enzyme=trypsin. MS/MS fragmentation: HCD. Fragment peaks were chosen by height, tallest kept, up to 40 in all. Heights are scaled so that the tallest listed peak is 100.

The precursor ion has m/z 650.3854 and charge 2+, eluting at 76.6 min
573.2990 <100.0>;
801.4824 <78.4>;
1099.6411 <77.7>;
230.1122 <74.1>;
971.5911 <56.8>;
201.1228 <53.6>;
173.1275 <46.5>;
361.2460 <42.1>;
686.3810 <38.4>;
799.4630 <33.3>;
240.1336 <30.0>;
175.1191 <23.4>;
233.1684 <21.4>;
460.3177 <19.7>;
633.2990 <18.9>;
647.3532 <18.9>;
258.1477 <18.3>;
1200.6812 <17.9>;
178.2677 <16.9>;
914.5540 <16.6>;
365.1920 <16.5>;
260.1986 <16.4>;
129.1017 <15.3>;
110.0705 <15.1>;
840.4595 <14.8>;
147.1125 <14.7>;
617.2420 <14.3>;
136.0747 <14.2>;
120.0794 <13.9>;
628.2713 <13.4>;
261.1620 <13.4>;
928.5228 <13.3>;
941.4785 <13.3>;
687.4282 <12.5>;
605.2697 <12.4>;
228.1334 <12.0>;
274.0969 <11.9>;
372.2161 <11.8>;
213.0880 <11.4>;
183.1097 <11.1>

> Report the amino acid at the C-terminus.
Residue: lysine (K).

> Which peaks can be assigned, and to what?
y1-H2O 129.1017, y1 147.1125, a2 173.1275, b2-H2O 183.1097, b2 201.1228, internal IN 228.1334, internal TGA 230.1122, b3-H2O 240.1336, b3 258.1477, y2 260.1986, y3 361.2460, y4 460.3177, y6 687.4282, y7 801.4824, b9 840.4595, y8 914.5540, y9 971.5911, y11 1099.6411, y12 1200.6812

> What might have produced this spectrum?
1) VTGAGINQVVTLK - 99%

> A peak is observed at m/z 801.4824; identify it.
m/z 801.4824 is y7: the last 7 residues (NQVVTLK), charge 1+.